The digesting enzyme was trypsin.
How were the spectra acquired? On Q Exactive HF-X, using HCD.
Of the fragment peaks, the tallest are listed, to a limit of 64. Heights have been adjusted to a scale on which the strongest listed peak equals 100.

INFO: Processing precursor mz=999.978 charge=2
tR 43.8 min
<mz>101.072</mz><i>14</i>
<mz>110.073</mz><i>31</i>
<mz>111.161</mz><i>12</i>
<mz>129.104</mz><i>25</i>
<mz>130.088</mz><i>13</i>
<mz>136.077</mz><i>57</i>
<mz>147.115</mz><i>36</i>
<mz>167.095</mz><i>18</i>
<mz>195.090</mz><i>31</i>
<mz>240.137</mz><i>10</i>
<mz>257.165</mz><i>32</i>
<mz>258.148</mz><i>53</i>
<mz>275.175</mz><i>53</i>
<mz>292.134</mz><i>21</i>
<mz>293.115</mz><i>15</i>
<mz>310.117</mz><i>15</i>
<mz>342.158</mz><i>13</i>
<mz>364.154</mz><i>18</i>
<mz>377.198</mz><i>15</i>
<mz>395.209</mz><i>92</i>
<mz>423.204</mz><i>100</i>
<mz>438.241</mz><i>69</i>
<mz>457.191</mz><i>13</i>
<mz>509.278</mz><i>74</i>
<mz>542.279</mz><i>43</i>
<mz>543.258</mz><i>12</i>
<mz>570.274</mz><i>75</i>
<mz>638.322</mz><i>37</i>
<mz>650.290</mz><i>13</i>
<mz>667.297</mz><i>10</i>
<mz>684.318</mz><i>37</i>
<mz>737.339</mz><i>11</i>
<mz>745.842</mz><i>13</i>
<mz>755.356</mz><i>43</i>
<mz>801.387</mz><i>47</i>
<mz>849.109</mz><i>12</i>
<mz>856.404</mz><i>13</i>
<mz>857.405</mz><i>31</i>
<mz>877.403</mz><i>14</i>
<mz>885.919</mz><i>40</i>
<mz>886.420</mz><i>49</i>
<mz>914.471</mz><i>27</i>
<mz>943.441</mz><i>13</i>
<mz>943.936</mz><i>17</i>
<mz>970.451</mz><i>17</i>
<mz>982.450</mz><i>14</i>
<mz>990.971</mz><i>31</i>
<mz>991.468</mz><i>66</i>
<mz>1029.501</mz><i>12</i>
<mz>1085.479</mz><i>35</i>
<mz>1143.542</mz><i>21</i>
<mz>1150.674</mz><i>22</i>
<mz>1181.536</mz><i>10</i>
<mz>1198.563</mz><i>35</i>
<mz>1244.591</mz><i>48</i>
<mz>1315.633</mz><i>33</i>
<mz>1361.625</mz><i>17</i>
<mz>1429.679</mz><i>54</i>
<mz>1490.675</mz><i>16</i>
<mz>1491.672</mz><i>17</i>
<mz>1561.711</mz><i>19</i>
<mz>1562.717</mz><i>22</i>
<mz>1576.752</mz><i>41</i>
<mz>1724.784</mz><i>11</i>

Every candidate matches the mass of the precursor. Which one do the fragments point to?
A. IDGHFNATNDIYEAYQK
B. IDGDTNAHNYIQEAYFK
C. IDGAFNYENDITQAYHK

Candidate A. b and y ions that find a matching peak: 28 for A, 3 for B and 3 for C.

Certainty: very high, 99%
Peak labels: y1 = 147.115, y2 = 275.175, y3 = 438.241, y4 = 509.278, y5 = 638.322, y6 = 801.387, y7 = 914.471, y8 = 1029.501, y9 = 1143.542, y10 = 1244.591, y11 = 1315.633, y12 = 1429.679, y13 = 1576.752, y14^2 = 857.405, y15^2 = 885.919, y16^2 = 943.441, b4 = 423.204, b5 = 570.274, b6 = 684.318, b7 = 755.356, b8 = 856.404, b9 = 970.451, b10 = 1085.479, b11 = 1198.563, b12 = 1361.625, b13 = 1490.675, b13^2 = 745.842, b14 = 1561.711, b15 = 1724.784, y1-18 = 129.104, y1-17 = 130.088, y2-18 = 257.165, y15-17^2 = 877.403, b6-17 = 667.297, b7-18 = 737.339, b11-17 = 1181.536, a3 = 258.148, a4 = 395.209, a5 = 542.279, p-18^2 = 990.971, p-17^2 = 991.468, internal GH-28 = 167.095, internal GH = 195.090, internal YQ = 292.134, internal YE = 293.115, internal DGH = 310.117, internal GHF = 342.158, internal YEA = 364.154, internal DGHF = 457.191, Q immonium = 101.072, H immonium = 110.073, Y immonium = 136.077, y15^2 isotope = 886.420, y16^2 isotope = 943.936, b13 isotope = 1491.672, b14 isotope = 1562.717